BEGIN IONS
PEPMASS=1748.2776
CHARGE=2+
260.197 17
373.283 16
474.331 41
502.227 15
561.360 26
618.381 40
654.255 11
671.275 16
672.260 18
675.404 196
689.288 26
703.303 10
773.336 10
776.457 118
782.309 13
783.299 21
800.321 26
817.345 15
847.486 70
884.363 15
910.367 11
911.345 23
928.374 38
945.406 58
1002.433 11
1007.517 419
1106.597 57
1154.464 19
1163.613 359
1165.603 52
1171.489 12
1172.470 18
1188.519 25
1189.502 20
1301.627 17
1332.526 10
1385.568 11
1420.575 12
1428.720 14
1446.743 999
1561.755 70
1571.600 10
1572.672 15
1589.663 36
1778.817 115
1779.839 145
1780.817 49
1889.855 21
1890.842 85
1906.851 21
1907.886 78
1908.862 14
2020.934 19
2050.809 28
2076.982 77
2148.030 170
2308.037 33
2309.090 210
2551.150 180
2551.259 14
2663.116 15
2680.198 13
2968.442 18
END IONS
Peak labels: 260.197 -> y2; 373.283 -> y3; 474.331 -> y4; 561.360 -> y5; 618.381 -> y6; 675.404 -> y7; 776.457 -> y8; 847.486 -> y9; 1007.517 -> y10; 1106.597 -> y11; 1163.613 -> y12; 1446.743 -> y14; 1561.755 -> y15; 1778.817 -> y17; 1906.851 -> y18; 2076.982 -> y20; 2148.030 -> y21; 2308.037 -> y22; 2551.150 -> y24; 689.288 -> b7; 817.345 -> b8; 945.406 -> b9; 1002.433 -> b10; 1188.519 -> b11; 1589.663 -> b15; 1428.720 -> y14-H2O; 1889.855 -> y18-NH3; 671.275 -> b7-H2O; 672.260 -> b7-NH3; 800.321 -> b8-NH3; 928.374 -> b9-NH3; 1171.489 -> b11-NH3; 1572.672 -> b15-NH3
Ranking:
1) NSNSGTQQQGWC(+57.02)AGIQGC(+57.02)DPWGVC(+57.02)ATGGSTIIK [99%]
Modifications: carbamidomethylation on C12, carbamidomethylation on C18 and carbamidomethylation on C24
Chemical formula: C144H223N45O51S3
Precursor mass error: +0.1 ppm
Intensity explained: 77%
Backbone bonds with an ion: 22 of 32
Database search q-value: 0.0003
Protein's organism: Nitrososphaera viennensis
Neutral mass: 3494.541 Da
Stretches of unproven order: N1-Q7, G14-I15, G17-C18, P20-W21, I32-K33

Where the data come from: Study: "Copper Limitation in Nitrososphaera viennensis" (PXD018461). Sample species: Nitrososphaera viennensis EN76. Proteolysis: trypsin. Instrument = Q Exactive Plus. The software merged each recognised isotope cluster into one peak at charge 1.